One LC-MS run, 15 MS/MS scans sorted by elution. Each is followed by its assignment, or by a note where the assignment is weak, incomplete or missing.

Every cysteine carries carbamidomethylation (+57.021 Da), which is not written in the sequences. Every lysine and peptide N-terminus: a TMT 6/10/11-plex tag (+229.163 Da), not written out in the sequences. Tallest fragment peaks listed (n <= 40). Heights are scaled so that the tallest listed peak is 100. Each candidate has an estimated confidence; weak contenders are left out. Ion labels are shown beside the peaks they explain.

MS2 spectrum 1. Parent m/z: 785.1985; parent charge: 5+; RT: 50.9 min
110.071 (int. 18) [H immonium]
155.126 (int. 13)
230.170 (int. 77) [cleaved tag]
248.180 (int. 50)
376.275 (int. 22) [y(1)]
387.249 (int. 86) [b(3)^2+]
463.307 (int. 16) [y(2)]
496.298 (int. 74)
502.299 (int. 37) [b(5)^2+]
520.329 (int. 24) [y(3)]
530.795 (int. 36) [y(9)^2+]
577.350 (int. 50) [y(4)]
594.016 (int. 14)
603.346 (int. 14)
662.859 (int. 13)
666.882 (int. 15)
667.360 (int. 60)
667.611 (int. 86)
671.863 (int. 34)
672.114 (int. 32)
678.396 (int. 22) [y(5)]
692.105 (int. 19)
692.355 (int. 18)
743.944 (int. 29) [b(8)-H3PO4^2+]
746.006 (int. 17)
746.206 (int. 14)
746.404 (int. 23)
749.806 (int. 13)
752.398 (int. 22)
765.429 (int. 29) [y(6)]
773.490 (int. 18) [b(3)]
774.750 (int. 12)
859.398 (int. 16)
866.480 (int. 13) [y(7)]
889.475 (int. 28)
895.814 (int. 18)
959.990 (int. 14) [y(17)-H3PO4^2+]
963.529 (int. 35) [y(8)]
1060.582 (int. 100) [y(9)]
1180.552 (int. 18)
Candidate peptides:
  KADTEGKS[Phospho]PSHSSSNRPFT[Phospho]PPTSTGGSK: speculative, 25%
  KADTEGKS[Phospho]PSHSS[Phospho]SNRPFTPPTSTGGSK: speculative, 20%
  KADTEGKS[Phospho]PSHSSS[Phospho]NRPFTPPTSTGGSK: speculative, 15%
  KADTEGKS[Phospho]PSHS[Phospho]SSNRPFTPPTSTGGSK: speculative, 15%
  anything else: speculative, 25%
Observed mass: 3920.956 Da

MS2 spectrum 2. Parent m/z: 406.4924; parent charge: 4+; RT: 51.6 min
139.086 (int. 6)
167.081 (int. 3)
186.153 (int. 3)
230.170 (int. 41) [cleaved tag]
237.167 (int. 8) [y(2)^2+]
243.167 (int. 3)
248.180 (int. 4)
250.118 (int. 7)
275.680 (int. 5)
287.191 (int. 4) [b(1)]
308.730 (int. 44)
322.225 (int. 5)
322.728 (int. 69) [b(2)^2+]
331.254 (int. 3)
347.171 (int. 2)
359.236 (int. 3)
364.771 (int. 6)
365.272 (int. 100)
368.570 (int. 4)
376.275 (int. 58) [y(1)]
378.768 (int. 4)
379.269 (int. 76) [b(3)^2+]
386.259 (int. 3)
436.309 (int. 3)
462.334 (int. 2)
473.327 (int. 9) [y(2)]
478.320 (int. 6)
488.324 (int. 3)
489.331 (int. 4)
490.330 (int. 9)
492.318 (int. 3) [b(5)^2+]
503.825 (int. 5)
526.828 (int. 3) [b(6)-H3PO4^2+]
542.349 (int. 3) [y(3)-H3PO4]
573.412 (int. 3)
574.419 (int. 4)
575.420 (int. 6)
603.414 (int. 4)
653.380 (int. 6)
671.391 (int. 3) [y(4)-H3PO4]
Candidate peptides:
  GKLPES[Phospho]PK: firm, 99%
PTMs: phosphorylation on S6
Mass error: -0.5 ppm
Species: Homo sapiens
Observed mass: 1621.940 Da

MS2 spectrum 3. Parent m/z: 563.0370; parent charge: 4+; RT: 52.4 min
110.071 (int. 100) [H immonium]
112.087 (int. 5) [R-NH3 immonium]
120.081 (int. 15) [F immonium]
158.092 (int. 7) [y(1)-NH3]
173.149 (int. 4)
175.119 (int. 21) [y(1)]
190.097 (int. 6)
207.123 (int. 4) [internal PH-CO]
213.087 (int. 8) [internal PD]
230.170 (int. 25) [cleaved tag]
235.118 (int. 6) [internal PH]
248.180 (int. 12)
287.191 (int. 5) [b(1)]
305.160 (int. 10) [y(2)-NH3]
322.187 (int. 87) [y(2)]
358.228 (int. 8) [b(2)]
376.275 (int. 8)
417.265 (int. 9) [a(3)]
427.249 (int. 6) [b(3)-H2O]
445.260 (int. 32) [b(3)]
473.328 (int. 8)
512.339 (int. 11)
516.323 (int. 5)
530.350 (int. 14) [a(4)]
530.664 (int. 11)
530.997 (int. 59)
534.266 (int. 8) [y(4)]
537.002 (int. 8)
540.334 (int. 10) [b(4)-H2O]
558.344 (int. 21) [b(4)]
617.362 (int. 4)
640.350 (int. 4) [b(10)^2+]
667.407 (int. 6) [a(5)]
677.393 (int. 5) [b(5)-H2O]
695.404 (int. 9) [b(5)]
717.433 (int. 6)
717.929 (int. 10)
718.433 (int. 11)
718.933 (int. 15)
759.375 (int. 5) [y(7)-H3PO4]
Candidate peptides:
  GASLHHGRPHLGS[Phospho]VPDFR: firm, 99%
PTMs: phosphorylation on S13
Mass error: -1.3 ppm
Species: Homo sapiens
Observed mass: 2248.119 Da

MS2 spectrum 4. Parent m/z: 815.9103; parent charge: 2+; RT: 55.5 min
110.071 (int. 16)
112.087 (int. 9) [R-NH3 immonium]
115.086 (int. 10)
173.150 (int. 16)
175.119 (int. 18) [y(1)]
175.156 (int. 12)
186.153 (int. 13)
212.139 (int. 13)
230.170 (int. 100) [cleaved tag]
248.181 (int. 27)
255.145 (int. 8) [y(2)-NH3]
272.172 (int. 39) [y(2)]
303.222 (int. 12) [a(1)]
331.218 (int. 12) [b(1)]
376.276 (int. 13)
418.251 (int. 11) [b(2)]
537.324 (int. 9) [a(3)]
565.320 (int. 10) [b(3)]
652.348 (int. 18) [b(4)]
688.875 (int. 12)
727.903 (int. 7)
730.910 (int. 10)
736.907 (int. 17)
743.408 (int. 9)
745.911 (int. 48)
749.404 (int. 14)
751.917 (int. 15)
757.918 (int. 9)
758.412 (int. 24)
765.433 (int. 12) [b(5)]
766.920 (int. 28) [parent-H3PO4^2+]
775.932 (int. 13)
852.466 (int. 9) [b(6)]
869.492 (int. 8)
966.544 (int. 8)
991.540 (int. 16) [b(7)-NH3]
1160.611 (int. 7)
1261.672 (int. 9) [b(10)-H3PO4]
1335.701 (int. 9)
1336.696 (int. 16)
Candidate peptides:
  TSFSLSRPSS[Phospho]PR: good, 95%
PTMs: phosphorylation on S10
Mass error: -1.1 ppm
Species: Homo sapiens
Observed mass: 1629.806 Da

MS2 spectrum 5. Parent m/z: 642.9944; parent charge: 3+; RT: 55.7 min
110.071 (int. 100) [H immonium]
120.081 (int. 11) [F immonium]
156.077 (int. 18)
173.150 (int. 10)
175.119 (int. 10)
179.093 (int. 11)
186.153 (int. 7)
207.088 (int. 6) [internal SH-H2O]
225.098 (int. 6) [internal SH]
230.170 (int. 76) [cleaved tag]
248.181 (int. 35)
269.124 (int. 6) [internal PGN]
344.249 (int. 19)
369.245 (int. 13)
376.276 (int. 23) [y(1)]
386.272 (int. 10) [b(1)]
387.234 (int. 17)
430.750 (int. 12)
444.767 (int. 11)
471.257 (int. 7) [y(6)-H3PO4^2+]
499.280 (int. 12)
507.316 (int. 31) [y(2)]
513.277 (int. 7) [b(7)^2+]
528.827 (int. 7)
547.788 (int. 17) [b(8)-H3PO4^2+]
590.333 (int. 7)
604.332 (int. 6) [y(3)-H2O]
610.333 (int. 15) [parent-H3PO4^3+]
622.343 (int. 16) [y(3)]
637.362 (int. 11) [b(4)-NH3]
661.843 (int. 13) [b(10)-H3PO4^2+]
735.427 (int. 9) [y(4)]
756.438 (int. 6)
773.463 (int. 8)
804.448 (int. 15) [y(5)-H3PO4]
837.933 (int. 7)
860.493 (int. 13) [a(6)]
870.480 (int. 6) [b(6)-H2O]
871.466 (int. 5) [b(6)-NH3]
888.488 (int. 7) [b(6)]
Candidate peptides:
  RPGNFSHS[Phospho]LDMK: firm, 99%
PTMs: phosphorylation on S8
Mass error: +1.3 ppm
Species: Homo sapiens
Observed mass: 1925.961 Da

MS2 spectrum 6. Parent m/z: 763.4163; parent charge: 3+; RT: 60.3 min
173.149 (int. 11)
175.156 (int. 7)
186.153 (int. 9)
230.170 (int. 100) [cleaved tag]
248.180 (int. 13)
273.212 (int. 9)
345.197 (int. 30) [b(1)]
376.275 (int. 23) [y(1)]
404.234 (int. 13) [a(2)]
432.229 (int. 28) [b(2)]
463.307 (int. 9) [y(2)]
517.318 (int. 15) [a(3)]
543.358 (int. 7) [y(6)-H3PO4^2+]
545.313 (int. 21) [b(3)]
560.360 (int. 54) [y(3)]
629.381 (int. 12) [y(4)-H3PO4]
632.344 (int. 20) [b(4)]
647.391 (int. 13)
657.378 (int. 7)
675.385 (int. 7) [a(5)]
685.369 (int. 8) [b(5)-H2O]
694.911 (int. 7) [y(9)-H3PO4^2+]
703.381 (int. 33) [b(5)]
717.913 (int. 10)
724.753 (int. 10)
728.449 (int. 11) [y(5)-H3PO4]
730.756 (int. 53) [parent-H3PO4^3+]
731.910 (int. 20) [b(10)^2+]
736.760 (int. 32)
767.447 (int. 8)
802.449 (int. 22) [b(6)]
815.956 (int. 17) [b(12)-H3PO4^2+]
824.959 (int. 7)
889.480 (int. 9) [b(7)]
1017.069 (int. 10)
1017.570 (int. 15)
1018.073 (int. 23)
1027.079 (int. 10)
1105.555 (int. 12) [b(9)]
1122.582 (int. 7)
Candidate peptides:
  DSISAVSSEKVS[Phospho]PSK: firm, 99%
PTMs: phosphorylation on S12
Mass error: -0.4 ppm
Species: Homo sapiens
Observed mass: 2287.227 Da

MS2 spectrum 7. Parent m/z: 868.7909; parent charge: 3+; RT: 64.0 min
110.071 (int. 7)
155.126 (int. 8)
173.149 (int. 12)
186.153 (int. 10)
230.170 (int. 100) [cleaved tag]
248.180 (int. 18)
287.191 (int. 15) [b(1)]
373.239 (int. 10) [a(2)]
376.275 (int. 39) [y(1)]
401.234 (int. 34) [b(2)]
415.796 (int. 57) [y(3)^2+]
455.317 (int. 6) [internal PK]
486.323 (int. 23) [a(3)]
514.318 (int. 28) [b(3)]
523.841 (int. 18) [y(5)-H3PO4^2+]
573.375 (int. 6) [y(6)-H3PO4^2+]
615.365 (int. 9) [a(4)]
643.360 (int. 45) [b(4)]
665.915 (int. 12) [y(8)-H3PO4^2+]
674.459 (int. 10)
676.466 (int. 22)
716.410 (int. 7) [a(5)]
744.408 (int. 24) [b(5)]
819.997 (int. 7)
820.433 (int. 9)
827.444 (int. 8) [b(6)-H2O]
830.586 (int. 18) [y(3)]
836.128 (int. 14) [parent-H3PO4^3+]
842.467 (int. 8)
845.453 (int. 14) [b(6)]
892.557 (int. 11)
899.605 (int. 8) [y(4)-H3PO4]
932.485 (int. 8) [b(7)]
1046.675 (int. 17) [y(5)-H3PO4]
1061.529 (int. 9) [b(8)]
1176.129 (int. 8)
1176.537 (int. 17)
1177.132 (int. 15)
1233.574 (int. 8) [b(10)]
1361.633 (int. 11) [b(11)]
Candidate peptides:
  GNIETTSEDGQVFS[Phospho]PKK: firm, 99%
PTMs: phosphorylation on S14
Mass error: +2.2 ppm
Species: Homo sapiens
Observed mass: 2603.351 Da

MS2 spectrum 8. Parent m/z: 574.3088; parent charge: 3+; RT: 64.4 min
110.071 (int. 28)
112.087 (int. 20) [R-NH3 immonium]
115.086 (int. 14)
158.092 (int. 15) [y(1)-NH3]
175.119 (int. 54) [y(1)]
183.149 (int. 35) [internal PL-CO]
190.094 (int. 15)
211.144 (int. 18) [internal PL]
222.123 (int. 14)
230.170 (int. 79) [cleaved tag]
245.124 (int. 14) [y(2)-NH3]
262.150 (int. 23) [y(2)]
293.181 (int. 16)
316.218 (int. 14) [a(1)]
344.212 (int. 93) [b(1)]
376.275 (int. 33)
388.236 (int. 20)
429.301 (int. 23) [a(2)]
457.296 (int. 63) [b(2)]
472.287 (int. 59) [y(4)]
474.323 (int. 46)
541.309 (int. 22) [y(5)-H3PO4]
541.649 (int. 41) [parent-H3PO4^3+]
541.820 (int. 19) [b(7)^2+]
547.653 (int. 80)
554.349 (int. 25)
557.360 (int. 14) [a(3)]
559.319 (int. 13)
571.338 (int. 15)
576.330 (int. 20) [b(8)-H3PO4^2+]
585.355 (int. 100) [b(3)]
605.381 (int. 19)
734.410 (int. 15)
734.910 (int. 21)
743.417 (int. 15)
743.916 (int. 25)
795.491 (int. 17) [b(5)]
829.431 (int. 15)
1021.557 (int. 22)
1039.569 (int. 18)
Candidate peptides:
  NLQPLMRS[Phospho]PISR: firm, 99%
PTMs: phosphorylation on S8
Mass error: -0.7 ppm
Species: Homo sapiens
Observed mass: 1719.905 Da

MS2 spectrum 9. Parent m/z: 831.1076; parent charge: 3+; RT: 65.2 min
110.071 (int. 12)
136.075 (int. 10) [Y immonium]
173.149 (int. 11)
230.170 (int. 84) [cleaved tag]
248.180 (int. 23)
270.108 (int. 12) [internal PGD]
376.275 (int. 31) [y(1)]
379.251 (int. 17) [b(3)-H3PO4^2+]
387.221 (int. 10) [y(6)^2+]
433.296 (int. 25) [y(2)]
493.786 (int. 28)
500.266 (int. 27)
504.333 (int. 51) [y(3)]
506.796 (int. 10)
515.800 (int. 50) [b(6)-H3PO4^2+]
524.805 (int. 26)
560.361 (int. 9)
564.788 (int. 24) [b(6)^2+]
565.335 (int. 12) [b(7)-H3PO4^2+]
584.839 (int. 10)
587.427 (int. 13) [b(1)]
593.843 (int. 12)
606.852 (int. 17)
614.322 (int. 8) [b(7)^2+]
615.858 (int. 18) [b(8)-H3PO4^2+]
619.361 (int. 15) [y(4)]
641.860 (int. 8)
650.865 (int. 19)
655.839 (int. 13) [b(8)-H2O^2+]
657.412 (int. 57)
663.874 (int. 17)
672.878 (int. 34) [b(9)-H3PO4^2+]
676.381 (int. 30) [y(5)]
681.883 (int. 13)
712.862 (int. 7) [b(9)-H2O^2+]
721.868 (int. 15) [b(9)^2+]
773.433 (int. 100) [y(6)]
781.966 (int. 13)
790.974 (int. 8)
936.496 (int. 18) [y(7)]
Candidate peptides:
  KTS[Phospho]ASDVTNIYPGDAGK: fair, 75%
  KT[Phospho]SASDVTNIYPGDAGK: speculative, 15%
  KTSAS[Phospho]DVTNIYPGDAGK: speculative, 5%
Species: Homo sapiens
Observed mass: 2490.301 Da

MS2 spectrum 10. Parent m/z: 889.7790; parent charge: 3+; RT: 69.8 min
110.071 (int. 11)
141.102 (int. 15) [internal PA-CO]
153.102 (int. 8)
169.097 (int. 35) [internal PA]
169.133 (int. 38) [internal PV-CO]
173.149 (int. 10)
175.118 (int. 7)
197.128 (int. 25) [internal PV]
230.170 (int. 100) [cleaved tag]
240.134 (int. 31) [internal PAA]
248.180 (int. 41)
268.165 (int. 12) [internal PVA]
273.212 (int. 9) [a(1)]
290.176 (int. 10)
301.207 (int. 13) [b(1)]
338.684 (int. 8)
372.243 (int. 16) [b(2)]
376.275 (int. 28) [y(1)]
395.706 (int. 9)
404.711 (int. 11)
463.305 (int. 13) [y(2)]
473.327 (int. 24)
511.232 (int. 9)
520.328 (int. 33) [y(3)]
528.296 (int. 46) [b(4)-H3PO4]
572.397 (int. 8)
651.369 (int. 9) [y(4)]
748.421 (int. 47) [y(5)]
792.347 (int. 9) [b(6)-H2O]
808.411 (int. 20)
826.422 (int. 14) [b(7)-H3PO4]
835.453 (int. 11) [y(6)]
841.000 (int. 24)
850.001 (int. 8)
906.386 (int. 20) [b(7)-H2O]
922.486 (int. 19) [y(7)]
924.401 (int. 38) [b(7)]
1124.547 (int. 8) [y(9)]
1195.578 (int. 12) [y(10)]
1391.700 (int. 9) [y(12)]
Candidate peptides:
  AASS[Phospho]PSNPAALPVASDSSPMGSK: good, 85%
  AAS[Phospho]SPSNPAALPVASDSSPMGSK: speculative, 15%
PTMs: phosphorylation on S4
Mass error: +4.6 ppm
Species: Homo sapiens
Observed mass: 2666.315 Da

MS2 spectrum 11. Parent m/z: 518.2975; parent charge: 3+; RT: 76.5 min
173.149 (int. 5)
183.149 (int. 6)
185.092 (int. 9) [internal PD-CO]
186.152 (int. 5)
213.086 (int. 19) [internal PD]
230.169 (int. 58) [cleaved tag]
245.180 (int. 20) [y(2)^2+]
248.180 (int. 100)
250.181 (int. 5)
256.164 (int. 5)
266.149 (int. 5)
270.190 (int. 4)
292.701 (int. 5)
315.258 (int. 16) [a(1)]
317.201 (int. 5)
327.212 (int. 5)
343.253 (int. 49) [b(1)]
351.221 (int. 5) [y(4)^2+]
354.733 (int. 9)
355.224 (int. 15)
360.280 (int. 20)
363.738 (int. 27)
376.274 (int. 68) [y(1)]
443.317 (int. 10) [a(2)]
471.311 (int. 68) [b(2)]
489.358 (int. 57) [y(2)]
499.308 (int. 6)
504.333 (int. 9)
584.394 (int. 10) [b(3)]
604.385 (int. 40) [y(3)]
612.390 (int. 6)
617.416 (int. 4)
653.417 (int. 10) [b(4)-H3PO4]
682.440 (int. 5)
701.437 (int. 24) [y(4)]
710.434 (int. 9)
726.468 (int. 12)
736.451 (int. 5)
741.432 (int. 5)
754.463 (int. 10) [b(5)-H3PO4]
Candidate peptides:
  LQIS[Phospho]TPDIK: fair, 80%
  LQIST[Phospho]PDIK: speculative, 15%
Species: Homo sapiens
Observed mass: 1551.871 Da

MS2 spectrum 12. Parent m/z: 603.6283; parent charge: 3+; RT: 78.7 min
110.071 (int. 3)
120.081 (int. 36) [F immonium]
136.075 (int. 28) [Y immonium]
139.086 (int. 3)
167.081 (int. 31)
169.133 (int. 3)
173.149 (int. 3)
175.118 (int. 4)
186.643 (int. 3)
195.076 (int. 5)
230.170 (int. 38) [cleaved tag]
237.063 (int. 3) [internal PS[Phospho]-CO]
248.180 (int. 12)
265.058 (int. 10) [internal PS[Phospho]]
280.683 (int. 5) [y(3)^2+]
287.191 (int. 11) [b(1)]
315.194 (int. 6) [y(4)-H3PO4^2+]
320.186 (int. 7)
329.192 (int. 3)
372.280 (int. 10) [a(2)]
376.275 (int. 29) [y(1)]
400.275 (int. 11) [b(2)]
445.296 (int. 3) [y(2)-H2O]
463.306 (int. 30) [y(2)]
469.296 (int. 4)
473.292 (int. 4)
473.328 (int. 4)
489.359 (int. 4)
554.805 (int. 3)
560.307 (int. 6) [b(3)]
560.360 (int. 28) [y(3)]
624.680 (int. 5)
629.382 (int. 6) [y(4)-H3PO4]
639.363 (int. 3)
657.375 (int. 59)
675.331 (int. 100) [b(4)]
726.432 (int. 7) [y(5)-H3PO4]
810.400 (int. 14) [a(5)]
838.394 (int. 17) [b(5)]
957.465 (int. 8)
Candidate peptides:
  GICDYFPS[Phospho]PSK: firm, 99%
PTMs: phosphorylation on S8
Mass error: +0.5 ppm
Species: Homo sapiens
Observed mass: 1807.863 Da

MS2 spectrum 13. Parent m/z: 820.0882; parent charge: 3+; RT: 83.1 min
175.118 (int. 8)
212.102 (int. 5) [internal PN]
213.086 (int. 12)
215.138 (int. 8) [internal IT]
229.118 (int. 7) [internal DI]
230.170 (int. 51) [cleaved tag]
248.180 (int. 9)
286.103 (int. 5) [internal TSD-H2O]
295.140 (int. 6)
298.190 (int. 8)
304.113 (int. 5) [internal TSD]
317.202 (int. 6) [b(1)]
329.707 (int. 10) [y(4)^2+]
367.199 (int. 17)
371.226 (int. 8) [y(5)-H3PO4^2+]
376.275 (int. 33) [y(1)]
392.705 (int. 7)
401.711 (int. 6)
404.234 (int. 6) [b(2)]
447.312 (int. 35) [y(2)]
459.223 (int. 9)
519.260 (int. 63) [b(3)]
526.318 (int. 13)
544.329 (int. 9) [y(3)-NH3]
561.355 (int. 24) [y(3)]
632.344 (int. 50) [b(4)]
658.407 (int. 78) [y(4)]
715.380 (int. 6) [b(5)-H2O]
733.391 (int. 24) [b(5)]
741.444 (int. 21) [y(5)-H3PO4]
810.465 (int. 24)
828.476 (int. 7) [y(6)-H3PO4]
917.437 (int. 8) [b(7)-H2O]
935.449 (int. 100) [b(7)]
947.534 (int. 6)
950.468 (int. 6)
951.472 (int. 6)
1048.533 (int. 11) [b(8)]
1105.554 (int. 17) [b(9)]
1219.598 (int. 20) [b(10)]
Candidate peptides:
  SSDITSDLGNVLTST[Phospho]PNAK: good, 95%
PTMs: phosphorylation on T15
Mass error: +0.9 ppm
Observed mass: 2457.243 Da

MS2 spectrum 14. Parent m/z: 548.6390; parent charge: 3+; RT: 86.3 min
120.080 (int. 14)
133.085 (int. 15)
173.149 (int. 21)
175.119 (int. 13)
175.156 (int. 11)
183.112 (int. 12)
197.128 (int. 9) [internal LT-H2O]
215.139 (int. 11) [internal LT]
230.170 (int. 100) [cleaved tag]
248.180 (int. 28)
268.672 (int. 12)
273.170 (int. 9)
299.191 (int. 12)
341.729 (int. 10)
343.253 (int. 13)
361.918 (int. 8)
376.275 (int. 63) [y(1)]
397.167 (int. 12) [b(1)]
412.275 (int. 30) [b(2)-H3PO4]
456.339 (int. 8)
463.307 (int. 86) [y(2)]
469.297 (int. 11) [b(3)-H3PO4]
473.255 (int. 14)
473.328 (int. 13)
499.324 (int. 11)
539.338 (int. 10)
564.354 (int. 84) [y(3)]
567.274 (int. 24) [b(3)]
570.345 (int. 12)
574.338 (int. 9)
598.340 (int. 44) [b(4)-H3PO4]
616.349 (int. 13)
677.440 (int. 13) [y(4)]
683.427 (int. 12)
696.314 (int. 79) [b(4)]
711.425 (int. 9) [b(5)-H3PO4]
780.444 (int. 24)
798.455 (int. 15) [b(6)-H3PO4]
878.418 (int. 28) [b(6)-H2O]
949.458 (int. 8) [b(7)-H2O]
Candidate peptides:
  S[Phospho]LGEISALTSK: firm, 99%
PTMs: phosphorylation on S1
Mass error: +0.2 ppm
Species: Homo sapiens
Observed mass: 1642.895 Da

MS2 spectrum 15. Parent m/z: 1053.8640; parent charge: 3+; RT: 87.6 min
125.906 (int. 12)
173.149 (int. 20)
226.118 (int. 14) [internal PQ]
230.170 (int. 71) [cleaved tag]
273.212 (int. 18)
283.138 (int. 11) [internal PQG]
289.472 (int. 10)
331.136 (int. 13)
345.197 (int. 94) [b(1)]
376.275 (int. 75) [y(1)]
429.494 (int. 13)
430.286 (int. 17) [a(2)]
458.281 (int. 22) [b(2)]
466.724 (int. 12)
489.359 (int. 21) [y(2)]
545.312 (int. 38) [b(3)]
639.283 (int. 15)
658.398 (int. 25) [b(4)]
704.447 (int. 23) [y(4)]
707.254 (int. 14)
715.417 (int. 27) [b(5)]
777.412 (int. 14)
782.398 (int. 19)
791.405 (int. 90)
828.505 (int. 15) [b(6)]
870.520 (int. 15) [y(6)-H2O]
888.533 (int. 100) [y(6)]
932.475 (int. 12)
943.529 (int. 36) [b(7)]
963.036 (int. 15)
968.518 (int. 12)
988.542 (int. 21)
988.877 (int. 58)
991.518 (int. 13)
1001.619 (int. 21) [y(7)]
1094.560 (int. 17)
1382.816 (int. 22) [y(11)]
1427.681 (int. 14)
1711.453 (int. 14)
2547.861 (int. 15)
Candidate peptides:
  DLSLGLDDS[Phospho]RTNT[Phospho]PQGVLPSSQLK: tentative, 60%
  DLSLGLDDSRT[Phospho]NT[Phospho]PQGVLPSSQLK: speculative, 25%
  DLSLGLDDS[Phospho]RT[Phospho]NTPQGVLPSSQLK: speculative, 10%
Species: Homo sapiens
Observed mass: 3158.570 Da

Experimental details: Species of origin: Homo sapiens. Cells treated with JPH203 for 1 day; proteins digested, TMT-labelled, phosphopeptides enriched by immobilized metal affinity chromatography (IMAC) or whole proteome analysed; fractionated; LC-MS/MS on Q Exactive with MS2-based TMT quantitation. Experimental condition: strain: HuCCT1; material: biliary tract cancer cells; extract: IMAC phosphopeptide enrichment. Proteolytic enzyme: trypsin. Mass spectrometer used: Q Exactive.